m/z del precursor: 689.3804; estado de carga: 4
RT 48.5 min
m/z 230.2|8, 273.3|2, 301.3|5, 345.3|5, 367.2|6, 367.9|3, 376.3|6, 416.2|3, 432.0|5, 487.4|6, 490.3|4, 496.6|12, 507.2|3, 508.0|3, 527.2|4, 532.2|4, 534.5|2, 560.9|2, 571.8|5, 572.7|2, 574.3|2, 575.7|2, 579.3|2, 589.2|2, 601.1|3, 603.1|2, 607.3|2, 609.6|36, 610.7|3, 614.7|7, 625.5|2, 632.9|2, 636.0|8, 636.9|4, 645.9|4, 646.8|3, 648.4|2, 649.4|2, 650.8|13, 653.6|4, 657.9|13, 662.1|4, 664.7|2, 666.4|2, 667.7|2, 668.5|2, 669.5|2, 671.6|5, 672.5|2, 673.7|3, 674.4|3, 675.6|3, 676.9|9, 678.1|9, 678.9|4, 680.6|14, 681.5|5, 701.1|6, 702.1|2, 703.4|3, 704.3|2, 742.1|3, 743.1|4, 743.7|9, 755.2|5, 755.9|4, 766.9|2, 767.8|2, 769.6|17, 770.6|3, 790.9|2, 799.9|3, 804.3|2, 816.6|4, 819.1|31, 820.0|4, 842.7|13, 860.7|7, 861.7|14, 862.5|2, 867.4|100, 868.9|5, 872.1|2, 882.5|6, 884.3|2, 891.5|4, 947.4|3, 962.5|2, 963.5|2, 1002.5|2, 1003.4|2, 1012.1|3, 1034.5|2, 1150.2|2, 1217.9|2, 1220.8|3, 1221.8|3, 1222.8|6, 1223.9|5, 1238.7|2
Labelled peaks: 376.3 (y1 +K(+229.16)), 496.6 (y4 2+ +EEK(+229.16)), 609.6 (y6 2+ +PE), 678.1 (y7 2+ +H), 743.7 (y12 3+), 819.1 (y14 3+ +PE), 301.3 (b1 +(+229.16)-A), 527.2 (b3 +PE), 769.6 (b9 2+), 867.4 (b4-NH3)
Top candidate: (+229.16)-APEK(+229.16)EEEEHPEEEK(+229.16)K(+229.16) (confidence 0.99)
Molecular formula: C109[13C]16H200N24[15N]4O40 | Calculated monoisotopic mass: 2753.4895 Da | Error: +1.1 ppm | Intensity explained: 39% | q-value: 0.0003 | Organism: Paratrimastix pyriformis | Stretches of unproven order: P2-E3, K4-E8, P10-E11, E12-K14

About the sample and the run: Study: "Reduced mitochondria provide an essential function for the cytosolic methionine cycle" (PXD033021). The sample is from Paratrimastix pyriformis. Experimental condition: material: cells; tmt channels: differential centrifugation subcellular fractions (LOPIT). The protein sample was treated with trypsin for digestion. Note that the data were acquired on Orbitrap Fusion with CID fragmentation. Fragment tolerance: 0.5 m/z.